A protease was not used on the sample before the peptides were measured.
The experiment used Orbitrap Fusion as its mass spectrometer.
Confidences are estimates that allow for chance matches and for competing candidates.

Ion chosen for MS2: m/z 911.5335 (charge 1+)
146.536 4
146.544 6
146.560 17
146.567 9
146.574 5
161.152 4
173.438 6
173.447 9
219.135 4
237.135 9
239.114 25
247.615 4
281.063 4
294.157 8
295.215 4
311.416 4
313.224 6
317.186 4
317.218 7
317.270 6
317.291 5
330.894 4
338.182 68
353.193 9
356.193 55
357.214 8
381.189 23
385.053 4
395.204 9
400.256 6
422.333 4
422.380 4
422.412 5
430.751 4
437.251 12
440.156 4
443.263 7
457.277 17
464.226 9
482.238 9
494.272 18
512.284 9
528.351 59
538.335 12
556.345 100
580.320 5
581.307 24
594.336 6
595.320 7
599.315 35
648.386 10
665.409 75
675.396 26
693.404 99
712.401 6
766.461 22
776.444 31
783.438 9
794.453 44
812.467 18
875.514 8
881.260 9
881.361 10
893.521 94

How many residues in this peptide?
Length: 9 residues.

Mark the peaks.
y2 (219.135) | y3 (356.193) | y5 (512.284) | y6 (599.315) | y7 (712.401) | y8 (783.438) | b3 (313.224) | b4 (400.256) | b5 (457.277) | b6 (556.345) | b7 (693.404) | b8 (794.453) | y3-H2O (338.182) | y4-H2O (437.251) | y5-H2O (494.272) | y6-H2O (581.307) | b6-H2O (538.335) | b7-H2O (675.396) | b8-H2O (776.444) | a6 (528.351) | a7 (665.409) | a8 (766.461) | p-H2O (893.521) | int VH (237.135) | int HT (239.114) | int GVH (294.157) | int ISGV (357.214) | int SGVH (381.189) | int GVHT (395.204)

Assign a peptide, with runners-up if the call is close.
- KAISGVHTV [confident, 99%]

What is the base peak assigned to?
m/z 556.345 corresponds to b6, i.e. the first 6 residues (KAISGV), charge 1+.

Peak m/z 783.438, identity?
The signal at m/z 783.438 corresponds to y8, namely the last 8 residues (AISGVHTV), charge 1+.

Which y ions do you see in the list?
y2, y3, y5, y6, y7 and y8.

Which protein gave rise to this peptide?
Eukaryotic translation initiation factor 2 subunit 3B (EIF2S3B, Q2VIR3), residues 59 to 67 (not unique: other genes encoding it, 1).